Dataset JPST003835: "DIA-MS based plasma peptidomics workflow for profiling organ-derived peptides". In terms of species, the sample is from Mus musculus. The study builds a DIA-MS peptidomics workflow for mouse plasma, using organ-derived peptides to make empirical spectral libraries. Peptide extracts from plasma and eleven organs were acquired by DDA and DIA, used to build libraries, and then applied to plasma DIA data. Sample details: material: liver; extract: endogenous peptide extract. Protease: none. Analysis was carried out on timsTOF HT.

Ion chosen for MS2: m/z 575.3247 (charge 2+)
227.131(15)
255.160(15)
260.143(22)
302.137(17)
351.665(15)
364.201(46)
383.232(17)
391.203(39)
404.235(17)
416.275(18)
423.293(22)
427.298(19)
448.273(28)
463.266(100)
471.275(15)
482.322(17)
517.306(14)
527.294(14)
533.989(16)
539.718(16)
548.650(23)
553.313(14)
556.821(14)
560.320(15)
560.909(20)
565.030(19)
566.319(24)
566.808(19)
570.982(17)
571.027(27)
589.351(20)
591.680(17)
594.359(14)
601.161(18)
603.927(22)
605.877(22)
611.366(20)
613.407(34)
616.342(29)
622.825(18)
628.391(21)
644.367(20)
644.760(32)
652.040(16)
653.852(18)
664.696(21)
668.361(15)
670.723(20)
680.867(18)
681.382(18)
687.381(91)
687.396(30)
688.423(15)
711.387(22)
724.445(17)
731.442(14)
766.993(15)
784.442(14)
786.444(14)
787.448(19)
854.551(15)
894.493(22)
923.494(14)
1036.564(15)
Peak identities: b3+ at 364.20; y4+ at 391.20; b4+ at 463.27; b5+ at 560.32; p-H2O++ at 566.32; p-NH3++ at 566.81; y7+ at 687.38; b6+ at 688.42; y8+ at 786.44; y9+ at 923.49
Sequence: (+42.01)-ALHVPKAPGFA
Est. probability: 99%
Next best: none in contention
Error: +0.5 ppm | Explained intensity: 27% | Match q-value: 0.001 | Observed mass: 1148.635 Da